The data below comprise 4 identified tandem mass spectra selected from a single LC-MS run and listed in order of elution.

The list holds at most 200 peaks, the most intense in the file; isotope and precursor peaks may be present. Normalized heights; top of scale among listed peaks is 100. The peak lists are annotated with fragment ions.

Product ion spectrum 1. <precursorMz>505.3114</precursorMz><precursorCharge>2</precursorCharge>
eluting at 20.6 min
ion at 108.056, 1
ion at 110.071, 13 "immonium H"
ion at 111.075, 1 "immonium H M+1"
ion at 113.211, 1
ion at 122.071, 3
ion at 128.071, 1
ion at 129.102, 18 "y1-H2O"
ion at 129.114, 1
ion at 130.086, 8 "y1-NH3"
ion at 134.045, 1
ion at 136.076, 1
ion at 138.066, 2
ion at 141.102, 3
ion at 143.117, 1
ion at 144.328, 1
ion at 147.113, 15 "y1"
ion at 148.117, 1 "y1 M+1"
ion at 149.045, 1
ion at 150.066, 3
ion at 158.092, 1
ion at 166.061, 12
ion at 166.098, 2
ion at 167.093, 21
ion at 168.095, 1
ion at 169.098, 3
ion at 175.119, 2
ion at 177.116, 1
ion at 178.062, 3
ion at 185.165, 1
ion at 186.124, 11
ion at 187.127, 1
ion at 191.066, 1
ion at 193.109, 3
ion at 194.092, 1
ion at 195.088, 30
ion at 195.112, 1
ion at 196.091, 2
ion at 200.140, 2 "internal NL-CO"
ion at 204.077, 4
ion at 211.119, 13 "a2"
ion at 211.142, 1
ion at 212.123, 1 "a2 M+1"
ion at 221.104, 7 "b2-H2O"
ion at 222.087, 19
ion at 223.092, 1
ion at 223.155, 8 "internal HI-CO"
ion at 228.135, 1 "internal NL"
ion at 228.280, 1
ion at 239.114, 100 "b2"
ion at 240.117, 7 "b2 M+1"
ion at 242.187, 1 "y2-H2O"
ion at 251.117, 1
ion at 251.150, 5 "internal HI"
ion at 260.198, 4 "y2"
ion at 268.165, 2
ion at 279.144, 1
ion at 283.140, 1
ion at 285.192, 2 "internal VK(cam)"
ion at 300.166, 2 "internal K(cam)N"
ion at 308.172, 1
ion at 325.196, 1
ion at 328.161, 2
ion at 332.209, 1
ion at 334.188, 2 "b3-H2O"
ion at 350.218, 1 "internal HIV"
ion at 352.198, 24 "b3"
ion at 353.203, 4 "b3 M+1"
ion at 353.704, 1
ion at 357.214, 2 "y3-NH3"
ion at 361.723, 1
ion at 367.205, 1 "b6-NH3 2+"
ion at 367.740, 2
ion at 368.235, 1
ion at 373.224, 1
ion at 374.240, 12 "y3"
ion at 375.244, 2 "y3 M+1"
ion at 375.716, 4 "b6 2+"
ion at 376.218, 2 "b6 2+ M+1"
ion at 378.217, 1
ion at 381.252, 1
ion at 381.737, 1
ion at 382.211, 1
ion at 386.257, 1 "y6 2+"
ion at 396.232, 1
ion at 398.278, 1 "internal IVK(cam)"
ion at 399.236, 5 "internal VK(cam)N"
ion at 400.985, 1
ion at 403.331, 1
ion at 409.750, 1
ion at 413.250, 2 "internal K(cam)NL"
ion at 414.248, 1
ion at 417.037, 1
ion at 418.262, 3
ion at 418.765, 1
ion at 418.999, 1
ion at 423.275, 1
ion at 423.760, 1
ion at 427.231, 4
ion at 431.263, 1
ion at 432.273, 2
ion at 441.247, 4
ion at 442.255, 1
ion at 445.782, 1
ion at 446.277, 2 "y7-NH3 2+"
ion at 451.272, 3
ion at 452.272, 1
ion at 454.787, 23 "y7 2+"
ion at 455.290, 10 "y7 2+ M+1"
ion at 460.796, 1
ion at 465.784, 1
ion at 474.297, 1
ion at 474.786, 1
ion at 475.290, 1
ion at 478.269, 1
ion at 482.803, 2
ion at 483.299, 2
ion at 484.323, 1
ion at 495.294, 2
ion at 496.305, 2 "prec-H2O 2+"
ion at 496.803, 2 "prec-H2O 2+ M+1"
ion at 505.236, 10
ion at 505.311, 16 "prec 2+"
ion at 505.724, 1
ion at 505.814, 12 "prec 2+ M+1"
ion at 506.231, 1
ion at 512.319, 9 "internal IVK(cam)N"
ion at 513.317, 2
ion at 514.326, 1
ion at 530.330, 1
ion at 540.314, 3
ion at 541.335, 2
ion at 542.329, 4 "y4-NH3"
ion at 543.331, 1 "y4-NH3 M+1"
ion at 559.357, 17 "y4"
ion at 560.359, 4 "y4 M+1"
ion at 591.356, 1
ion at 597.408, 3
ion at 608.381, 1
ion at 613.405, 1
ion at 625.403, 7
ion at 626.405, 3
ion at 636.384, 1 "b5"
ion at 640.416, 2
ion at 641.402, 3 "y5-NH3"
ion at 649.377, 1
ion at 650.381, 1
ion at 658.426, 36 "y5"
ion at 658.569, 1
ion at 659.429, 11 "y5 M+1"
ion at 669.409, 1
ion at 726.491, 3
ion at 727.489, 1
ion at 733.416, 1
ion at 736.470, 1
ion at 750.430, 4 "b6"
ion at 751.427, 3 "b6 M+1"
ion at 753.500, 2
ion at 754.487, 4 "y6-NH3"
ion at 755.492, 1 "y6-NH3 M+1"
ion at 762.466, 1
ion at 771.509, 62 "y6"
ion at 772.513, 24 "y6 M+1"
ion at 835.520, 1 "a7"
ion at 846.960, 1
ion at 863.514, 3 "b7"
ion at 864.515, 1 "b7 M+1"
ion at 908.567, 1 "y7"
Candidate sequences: {"THIVK(cam)NLK": "90%"}

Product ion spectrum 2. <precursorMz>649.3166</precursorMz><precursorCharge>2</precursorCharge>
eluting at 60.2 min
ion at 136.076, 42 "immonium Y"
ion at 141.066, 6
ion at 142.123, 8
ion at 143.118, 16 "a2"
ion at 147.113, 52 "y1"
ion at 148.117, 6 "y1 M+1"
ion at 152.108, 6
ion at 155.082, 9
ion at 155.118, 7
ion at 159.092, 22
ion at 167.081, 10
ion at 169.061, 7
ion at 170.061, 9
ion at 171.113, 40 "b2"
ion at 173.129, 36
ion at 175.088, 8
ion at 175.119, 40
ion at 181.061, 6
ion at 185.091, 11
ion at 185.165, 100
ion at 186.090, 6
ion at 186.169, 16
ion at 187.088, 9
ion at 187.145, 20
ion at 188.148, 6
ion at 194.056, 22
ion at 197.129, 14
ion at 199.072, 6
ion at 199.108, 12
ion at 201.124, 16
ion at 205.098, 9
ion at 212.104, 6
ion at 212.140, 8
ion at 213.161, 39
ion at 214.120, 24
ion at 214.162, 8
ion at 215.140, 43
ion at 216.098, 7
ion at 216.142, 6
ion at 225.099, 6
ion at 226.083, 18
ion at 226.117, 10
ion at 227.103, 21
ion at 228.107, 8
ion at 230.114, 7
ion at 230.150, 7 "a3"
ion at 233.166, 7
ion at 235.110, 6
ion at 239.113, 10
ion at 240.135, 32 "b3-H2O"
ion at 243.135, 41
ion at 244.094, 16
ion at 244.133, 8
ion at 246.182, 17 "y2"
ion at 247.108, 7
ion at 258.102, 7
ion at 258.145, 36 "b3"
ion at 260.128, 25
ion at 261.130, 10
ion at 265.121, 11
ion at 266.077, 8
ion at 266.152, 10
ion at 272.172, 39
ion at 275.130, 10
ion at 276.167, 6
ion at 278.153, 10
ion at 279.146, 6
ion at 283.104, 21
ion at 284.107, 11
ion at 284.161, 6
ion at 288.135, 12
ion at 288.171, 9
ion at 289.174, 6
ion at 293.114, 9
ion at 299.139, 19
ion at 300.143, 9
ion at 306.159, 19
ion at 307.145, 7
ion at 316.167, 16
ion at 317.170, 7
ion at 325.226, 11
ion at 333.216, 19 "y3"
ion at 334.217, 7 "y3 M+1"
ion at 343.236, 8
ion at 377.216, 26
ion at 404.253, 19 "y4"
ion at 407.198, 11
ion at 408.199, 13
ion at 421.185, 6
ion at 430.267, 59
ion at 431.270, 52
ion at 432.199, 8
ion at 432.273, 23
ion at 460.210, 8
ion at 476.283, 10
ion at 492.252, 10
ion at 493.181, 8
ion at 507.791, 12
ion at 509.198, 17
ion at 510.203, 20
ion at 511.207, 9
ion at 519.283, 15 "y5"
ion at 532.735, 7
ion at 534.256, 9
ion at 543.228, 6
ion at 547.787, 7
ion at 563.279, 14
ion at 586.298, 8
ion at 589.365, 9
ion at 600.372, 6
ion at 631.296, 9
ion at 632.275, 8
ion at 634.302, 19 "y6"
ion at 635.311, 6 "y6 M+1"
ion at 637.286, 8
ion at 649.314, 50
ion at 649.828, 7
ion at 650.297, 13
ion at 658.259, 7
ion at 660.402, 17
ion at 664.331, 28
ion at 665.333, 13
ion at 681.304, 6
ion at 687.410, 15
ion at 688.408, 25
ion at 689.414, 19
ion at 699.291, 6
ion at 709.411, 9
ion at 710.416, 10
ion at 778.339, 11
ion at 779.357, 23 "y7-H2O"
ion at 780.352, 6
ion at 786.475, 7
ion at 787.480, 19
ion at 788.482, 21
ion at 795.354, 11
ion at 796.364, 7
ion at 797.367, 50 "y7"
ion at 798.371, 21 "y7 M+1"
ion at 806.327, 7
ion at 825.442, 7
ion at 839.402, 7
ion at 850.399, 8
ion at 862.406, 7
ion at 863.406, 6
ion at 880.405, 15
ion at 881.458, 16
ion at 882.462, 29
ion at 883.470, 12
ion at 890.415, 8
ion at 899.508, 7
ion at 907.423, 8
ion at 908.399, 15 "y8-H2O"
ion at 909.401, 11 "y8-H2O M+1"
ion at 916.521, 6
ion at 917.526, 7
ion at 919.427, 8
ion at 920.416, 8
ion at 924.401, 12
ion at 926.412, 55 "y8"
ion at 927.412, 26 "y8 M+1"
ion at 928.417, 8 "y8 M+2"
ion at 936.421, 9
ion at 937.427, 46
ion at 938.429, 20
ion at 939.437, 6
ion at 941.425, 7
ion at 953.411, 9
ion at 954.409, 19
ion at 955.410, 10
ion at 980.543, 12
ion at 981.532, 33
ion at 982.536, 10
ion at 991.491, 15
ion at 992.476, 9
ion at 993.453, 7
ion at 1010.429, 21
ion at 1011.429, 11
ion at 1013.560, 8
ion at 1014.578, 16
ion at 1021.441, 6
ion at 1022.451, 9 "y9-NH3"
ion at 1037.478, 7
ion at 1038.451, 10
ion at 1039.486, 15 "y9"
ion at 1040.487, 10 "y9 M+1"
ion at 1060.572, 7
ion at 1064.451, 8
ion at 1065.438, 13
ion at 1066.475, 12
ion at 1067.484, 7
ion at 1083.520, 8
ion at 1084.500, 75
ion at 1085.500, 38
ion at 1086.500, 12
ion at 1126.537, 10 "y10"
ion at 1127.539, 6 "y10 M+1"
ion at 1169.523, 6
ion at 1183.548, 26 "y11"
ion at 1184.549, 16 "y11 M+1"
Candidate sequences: {"LGSLEYDDASVK as its M+1 isotope": "90%"}

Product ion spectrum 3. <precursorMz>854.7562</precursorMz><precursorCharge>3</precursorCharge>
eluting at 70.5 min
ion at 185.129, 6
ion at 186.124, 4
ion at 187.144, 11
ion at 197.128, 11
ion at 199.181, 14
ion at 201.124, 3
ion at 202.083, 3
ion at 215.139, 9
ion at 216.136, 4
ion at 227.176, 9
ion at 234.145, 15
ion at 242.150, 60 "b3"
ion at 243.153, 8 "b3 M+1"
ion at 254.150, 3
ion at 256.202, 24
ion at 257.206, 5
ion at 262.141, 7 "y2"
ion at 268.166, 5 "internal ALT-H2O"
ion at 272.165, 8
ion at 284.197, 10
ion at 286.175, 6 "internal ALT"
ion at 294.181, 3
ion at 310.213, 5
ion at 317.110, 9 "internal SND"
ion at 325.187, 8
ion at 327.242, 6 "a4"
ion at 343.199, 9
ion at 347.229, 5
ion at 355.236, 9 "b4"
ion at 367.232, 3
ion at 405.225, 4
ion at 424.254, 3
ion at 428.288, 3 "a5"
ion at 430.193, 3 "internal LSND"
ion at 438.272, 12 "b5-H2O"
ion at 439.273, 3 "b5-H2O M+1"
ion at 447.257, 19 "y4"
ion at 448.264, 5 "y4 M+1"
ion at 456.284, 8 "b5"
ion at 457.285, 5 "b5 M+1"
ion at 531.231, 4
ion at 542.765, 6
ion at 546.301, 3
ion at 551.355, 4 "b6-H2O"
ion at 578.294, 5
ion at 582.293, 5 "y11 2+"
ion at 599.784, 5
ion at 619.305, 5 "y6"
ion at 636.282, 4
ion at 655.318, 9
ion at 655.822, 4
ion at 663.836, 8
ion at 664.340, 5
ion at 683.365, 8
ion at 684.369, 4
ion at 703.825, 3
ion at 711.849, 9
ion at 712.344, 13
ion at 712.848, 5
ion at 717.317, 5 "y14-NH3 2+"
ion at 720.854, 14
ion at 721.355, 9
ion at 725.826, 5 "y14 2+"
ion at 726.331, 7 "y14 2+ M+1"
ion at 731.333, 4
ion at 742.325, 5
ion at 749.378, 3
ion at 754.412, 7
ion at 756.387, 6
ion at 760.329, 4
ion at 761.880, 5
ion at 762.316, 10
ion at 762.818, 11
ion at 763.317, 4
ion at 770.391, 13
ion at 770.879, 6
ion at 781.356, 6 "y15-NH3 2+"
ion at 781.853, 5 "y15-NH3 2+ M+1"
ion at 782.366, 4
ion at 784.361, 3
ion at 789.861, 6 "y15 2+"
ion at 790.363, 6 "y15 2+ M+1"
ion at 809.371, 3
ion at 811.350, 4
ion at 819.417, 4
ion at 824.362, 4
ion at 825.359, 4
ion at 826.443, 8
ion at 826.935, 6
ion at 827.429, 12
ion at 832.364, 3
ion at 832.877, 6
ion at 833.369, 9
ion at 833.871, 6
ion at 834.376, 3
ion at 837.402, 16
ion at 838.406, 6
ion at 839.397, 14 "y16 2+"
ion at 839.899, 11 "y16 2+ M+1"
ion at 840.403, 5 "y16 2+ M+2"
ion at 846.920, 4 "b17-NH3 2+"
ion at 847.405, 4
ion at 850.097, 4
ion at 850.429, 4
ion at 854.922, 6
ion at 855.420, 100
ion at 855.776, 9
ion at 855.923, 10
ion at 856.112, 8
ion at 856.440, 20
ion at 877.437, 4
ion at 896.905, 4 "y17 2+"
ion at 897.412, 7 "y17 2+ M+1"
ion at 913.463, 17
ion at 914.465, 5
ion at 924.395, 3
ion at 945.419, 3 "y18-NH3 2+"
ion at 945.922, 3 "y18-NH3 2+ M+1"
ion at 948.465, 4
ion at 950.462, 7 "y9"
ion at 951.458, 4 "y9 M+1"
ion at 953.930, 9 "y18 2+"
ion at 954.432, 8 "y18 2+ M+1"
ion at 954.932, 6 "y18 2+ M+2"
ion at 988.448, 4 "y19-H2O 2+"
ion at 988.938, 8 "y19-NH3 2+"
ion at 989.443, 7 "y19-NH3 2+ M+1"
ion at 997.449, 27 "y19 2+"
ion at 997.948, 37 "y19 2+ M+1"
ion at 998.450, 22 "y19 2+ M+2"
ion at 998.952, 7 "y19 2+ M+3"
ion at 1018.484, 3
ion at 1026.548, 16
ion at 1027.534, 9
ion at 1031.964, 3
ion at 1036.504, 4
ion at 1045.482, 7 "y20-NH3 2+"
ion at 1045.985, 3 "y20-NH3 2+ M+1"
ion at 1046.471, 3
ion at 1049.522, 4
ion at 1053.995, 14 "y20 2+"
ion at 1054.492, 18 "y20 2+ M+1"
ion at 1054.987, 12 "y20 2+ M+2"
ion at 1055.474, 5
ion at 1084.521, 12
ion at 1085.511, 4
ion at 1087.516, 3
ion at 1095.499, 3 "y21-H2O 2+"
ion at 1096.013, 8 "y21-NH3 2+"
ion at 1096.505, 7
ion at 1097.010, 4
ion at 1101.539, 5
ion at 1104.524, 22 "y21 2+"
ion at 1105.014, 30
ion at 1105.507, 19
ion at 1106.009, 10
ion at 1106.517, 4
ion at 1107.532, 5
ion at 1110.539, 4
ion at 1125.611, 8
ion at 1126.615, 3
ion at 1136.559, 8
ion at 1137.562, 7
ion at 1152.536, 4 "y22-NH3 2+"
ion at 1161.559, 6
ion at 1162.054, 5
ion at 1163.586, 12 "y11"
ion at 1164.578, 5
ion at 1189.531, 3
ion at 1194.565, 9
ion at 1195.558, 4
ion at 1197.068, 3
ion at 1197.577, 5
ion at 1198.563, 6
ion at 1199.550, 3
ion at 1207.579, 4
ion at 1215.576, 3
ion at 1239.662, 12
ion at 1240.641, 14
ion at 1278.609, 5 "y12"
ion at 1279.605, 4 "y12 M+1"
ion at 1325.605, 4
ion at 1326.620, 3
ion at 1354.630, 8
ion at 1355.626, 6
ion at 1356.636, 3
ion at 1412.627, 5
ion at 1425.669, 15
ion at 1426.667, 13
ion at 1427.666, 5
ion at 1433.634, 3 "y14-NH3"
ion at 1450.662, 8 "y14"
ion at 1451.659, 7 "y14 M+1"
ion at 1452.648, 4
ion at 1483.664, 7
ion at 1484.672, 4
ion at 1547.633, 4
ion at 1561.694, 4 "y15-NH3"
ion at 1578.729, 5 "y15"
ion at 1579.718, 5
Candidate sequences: {"GLALTLSNDVQGDDGRPAYGDGKDK": "99%"}

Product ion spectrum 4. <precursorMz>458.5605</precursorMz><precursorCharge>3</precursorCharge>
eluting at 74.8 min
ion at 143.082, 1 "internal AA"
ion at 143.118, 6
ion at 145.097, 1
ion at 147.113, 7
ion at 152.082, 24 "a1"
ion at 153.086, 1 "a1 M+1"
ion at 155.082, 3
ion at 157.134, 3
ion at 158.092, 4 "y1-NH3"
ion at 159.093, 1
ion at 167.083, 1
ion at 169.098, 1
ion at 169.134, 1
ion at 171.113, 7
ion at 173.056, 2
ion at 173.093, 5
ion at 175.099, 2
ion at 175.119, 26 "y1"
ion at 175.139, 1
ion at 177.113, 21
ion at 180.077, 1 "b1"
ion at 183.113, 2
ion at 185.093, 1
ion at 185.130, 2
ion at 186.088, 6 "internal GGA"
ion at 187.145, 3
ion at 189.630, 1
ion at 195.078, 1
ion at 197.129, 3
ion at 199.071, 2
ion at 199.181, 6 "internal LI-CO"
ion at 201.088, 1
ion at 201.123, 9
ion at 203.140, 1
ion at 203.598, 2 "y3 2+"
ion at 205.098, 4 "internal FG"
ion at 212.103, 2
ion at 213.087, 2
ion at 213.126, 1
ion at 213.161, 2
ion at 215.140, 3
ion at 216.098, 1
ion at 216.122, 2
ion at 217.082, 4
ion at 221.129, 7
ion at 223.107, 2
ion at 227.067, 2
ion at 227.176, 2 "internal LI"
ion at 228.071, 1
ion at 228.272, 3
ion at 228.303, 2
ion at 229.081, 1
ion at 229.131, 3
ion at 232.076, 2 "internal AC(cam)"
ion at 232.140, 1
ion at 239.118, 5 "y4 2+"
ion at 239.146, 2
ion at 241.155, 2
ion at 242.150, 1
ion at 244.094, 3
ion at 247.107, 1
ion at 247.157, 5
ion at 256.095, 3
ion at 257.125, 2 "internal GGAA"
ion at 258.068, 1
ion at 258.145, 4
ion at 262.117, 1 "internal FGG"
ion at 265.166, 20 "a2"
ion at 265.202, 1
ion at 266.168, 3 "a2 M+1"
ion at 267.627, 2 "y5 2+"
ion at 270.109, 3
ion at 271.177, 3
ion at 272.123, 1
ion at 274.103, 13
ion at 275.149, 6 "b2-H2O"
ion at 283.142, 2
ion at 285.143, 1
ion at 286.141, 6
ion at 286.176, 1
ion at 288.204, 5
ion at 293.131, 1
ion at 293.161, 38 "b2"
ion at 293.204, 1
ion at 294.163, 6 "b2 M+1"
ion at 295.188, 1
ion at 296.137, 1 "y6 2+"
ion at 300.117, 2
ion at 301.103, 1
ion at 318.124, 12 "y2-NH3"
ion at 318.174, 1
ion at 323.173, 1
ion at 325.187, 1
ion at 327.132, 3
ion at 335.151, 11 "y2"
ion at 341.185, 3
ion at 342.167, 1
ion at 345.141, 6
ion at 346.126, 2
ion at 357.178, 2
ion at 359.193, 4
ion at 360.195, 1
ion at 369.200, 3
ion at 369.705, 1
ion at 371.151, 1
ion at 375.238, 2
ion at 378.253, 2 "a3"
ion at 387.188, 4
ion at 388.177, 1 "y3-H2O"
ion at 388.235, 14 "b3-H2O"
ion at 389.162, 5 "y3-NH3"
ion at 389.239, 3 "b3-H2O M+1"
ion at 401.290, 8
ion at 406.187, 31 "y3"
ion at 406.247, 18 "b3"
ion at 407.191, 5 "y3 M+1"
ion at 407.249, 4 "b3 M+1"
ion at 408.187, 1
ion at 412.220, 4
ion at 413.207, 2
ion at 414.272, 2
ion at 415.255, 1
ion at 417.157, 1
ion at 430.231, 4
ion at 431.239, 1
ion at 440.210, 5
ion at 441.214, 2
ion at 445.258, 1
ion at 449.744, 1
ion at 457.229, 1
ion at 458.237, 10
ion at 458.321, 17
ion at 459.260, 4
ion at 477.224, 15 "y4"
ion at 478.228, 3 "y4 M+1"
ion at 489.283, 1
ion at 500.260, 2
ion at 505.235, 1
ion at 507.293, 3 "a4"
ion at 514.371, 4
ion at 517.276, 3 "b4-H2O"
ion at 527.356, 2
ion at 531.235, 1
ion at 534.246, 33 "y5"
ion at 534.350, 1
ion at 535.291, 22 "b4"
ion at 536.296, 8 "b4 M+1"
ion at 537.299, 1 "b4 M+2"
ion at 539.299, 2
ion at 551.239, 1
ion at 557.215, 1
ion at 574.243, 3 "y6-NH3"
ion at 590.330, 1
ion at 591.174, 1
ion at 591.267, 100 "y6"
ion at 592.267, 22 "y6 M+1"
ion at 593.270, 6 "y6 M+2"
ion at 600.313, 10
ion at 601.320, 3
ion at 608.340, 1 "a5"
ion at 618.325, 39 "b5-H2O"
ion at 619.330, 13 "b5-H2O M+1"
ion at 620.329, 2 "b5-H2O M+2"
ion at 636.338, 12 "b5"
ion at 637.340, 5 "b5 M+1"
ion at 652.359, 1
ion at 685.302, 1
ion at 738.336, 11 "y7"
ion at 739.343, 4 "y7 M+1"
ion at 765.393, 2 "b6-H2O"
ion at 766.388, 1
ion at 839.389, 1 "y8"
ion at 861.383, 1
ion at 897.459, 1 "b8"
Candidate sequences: {"(ac)-HLIETFGGAAC(cam)R": "85%"}

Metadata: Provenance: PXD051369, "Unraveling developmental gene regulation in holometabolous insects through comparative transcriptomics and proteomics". Derived from Bombyx mori. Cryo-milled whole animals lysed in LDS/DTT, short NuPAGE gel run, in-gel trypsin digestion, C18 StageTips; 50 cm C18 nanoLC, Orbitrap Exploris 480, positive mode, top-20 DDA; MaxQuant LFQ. Digestion: trypsin. Precursors were fragmented using HCD; instrument: Orbitrap Exploris 480.